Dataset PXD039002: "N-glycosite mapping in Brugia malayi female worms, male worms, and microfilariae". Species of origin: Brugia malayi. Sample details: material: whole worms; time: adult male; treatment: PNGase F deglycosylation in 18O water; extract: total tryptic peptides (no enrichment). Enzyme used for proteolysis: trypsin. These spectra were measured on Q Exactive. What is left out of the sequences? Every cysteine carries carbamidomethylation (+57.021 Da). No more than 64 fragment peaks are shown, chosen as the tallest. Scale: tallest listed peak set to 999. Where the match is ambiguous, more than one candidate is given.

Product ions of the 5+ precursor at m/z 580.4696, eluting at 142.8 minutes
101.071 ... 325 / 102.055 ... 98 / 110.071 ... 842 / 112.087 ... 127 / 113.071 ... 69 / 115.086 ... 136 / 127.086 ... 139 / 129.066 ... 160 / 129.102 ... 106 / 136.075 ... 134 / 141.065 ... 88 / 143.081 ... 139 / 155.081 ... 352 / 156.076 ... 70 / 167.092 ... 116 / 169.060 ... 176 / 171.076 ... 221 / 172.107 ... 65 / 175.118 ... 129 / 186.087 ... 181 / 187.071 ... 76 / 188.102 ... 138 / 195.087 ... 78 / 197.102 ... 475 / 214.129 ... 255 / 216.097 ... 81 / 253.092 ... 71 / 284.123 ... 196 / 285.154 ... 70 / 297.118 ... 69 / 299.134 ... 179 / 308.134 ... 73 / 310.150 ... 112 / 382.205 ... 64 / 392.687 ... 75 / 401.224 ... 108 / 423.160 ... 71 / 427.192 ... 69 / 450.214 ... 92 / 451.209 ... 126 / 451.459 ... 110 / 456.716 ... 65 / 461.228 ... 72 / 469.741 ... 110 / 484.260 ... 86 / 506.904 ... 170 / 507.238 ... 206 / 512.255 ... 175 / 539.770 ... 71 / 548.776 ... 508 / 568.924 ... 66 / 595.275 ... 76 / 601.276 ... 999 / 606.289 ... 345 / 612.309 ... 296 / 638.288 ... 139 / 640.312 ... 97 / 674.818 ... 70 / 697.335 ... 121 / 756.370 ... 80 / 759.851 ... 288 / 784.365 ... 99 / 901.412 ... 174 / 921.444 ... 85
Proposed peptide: GRP[+15.9949]GQQGSQGQPGEP[+15.9949]GHDGTP[+15.9949]GRP[+15.9949]GPP[+15.9949]GR
Confidence in the match: 0.60
Next best: other (confidence 0.40)
Measured neutral mass: 2897.312 Da
Peak assignments: Imm-Q 101.071, Imm-E 102.055, Imm-H 110.071, Imm-R-NH3 112.087, PG-CO internal 127.086, P[+15.9949]G-CO internal 143.081, PG internal 155.081, GH-CO internal 167.092, GE-H2O internal 169.060, P[+15.9949]G internal 171.076, y1 175.118, GQ internal 186.087, GE internal 187.071, SQ-CO internal 188.102, GH internal 195.087, b2-NH3 197.102, b2 214.129, SQ internal 216.097, HD internal 253.092, PGE internal 284.123, P[+15.9949]GQ internal 299.134, P[+15.9949]GH internal 308.134, b3-NH3 310.150, b8++ 392.687, P[+15.9949]GHD internal 423.160, P[+15.9949]GQQ internal 427.192, y13+++ 450.214, b9++ 456.716, y9-NH3++ 461.228, y9++ 469.741, a5 484.260, y15+++ 506.904, y15+++ iso1 507.238, b5 512.255, y11-H2O++ 539.770, y11++ 548.776, y17+++ 568.924, y6-NH3 595.275, y18+++ 601.276, y12++ 606.289, y6 612.309, b6 640.312, y13++ 674.818, b7 697.335, a8 756.370, y15++ 759.851, b8 784.365, y18++ 901.412, y9-NH3 921.444